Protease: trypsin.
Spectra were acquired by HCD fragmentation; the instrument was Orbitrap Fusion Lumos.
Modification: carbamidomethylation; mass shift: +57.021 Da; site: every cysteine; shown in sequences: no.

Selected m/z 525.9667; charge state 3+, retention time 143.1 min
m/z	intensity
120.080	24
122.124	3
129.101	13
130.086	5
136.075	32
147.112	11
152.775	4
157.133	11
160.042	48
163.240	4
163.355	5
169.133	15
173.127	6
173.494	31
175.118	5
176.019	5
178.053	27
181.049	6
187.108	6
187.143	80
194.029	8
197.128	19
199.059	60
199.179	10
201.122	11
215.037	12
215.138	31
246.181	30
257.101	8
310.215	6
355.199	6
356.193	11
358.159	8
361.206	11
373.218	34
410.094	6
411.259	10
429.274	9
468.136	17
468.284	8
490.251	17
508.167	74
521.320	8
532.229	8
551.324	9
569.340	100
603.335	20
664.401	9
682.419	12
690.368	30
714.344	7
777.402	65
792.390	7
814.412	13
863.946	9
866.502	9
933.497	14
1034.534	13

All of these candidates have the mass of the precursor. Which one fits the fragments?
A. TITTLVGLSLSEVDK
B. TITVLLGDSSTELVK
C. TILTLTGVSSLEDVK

The answer is C, TILTLTGVSSLEDVK.

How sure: 0.99
Fragment annotation: 147.112 is y1; 246.181 is y2; 361.206 is y3; 490.251 is y4; 603.335 is y5; 690.368 is y6; 777.402 is y7; 933.497 is y9; 1034.534 is y10; 215.138 is b2; 429.274 is b4; 129.101 is y1-H2O; 130.086 is y1-NH3; 197.128 is b2-H2O; 310.215 is b3-H2O; 411.259 is b4-H2O; 682.419 is b7-H2O; 187.143 is a2; 358.159 is int LED